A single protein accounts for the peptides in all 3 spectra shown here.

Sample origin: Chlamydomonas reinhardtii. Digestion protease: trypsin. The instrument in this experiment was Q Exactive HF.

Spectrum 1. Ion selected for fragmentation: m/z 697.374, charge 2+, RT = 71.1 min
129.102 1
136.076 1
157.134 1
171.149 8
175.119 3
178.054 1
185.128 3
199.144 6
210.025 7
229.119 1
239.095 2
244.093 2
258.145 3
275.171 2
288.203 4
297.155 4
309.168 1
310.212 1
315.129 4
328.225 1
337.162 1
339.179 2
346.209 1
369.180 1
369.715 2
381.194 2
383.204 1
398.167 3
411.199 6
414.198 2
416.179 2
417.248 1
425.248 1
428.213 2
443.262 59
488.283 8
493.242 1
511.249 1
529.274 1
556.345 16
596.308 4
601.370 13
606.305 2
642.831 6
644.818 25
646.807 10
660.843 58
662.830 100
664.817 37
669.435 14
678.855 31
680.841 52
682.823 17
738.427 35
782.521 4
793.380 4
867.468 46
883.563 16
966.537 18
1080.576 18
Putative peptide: LAENVEHLAELR
ID confidence: high, 99%
Identified fragments: 867.468 = y7 | 738.427 = y6 | 1080.576 = y9 | 966.537 = y8 | 601.370 = y5 | 488.283 = y4 | 288.203 = y2 | 596.308 = y10-H2O^2+ | 793.380 = b7 | 315.129 = internal AEN | 185.128 = b2 | 175.119 = y1 | 414.198 = internal AENV | 369.715 = y6^2+ | 428.213 = b4 | 157.134 = a2 | 417.248 = y3

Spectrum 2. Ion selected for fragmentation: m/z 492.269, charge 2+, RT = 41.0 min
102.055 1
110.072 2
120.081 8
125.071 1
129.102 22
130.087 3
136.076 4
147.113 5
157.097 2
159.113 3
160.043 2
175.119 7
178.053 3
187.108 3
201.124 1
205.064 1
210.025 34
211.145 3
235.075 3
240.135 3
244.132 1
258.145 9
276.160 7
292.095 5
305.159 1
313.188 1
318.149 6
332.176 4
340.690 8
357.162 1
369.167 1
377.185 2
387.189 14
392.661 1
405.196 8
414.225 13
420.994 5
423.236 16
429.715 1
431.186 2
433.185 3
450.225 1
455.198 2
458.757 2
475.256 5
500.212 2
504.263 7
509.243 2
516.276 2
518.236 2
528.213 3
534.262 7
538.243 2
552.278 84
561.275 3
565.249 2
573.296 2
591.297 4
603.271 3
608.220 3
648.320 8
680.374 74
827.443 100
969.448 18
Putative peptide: GVFKETFR
ID confidence: high, 99%
Identified fragments: 827.443 = y6 | 552.278 = y4 | 680.374 = y5 | 129.102 = a2 | 423.236 = y3 | 414.225 = y6^2+ | 258.145 = internal KE | 120.081 = immonium F | 340.690 = y5^2+ | 175.119 = y1 | 332.176 = y5-NH3^2+ | 240.135 = internal KE-H2O | 157.097 = b2 | 102.055 = immonium E | 305.159 = y2-NH3

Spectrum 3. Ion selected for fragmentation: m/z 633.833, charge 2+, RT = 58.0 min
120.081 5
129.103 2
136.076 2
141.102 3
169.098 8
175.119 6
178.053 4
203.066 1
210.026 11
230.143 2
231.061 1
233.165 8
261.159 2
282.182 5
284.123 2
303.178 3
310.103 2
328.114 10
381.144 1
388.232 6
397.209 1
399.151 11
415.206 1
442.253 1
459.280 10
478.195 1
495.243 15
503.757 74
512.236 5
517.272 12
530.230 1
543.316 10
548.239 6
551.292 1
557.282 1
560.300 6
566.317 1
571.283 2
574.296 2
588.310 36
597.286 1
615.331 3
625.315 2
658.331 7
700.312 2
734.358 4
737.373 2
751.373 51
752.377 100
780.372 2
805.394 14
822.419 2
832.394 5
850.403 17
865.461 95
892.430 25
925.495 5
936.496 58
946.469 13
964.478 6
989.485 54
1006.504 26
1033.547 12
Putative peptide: FLPSFTDRQR
ID confidence: high, 99%
Identified fragments: 503.757 = y8^2+ | 936.496 = a8 | 989.485 = y8-NH3 | 1006.504 = y8 | 892.430 = y7-NH3 | 495.243 = y8-NH3^2+ | 805.394 = y6-NH3 | 946.469 = b8-H2O | 459.280 = y3 | 233.165 = a2 | 658.331 = y5-NH3 | 560.300 = y9^2+ | 964.478 = b8 | 548.239 = internal PSFTD | 175.119 = y1 | 120.081 = immonium F | 303.178 = y2 | 822.419 = y6 | 625.315 = precursor-NH3^2+ | 261.159 = b2 | 574.296 = y4 | 551.292 = y9-H2O^2+ | 442.253 = y3-NH3 | 557.282 = y4-NH3

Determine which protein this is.
Alpha-1,3/1,6-mannosyltransferase ALG2 (CHLRE_02g095147v5, A0A2K3E1V4).

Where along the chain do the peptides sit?
GVFKETFR (181-188), LAENVEHLAELR (299-310), FLPSFTDRQR (324-333).

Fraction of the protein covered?
covered=30; length=471 residues; coverage=6%